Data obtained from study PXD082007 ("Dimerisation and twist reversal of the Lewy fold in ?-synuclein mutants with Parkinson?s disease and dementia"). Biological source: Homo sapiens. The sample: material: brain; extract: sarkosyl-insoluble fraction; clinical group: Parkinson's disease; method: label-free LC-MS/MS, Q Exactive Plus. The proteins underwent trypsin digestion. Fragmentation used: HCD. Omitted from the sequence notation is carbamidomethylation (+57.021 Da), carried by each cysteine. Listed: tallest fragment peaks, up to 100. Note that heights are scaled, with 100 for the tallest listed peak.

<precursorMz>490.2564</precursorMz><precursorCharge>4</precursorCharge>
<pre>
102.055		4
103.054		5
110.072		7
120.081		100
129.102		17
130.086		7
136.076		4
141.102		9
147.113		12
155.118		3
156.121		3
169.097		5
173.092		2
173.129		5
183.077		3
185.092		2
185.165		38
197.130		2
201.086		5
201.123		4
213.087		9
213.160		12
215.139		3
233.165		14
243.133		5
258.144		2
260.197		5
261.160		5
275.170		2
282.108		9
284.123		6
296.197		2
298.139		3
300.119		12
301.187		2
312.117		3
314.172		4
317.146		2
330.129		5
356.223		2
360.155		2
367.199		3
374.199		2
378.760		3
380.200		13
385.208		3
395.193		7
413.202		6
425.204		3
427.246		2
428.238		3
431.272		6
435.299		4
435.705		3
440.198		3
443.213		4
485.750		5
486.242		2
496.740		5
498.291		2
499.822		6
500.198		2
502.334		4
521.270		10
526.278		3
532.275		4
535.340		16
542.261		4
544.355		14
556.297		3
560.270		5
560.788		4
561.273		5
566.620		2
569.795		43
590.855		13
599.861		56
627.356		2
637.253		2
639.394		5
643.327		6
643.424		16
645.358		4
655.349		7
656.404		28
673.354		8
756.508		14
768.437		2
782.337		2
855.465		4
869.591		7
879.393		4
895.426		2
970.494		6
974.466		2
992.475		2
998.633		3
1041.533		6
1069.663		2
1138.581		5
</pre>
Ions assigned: 147.113 -> y1+ | 260.197 -> y2+ | 502.334 -> y4+ | 639.394 -> y5+ | 768.437 -> y6+ | 855.465 -> y7+ | 428.238 -> y7++ | 970.494 -> y8+ | 485.750 -> y8++ | 1041.533 -> y9+ | 521.270 -> y9++ | 1138.581 -> y10+ | 569.795 -> y10++ | 380.200 -> y10+++ | 643.327 -> y11++ | 566.620 -> y15+++ | 261.160 -> b2+ | 560.270 -> b5+ | 673.354 -> b6+ | 129.102 -> y1-H2O+ | 130.086 -> y1-NH3+ | 560.788 -> y10-H2O++ | 542.261 -> b5-H2O+ | 655.349 -> b6-H2O+ | 233.165 -> a2+ | 532.275 -> a5+ | 645.358 -> a6+ | 282.108 -> PDS-H2O internal | 284.123 -> PAD internal | 300.119 -> PDS internal | 360.155 -> FPD internal | 413.202 -> PDSL internal | 500.198 -> PADSE internal | 637.253 -> PADSEH internal | 102.055 -> imm E | 110.072 -> imm H | 120.081 -> imm F
Potential peptides:
1. LFPDSLFPADSEHNKLK (0.99)
Theoretical neutral mass: 1956.9945 Da
Backbone bonds with an ion: 12 of 16
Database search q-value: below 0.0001
Taxon: Homo sapiens
Stretches of unproven order: L1-F2, P3-S5, N14-K15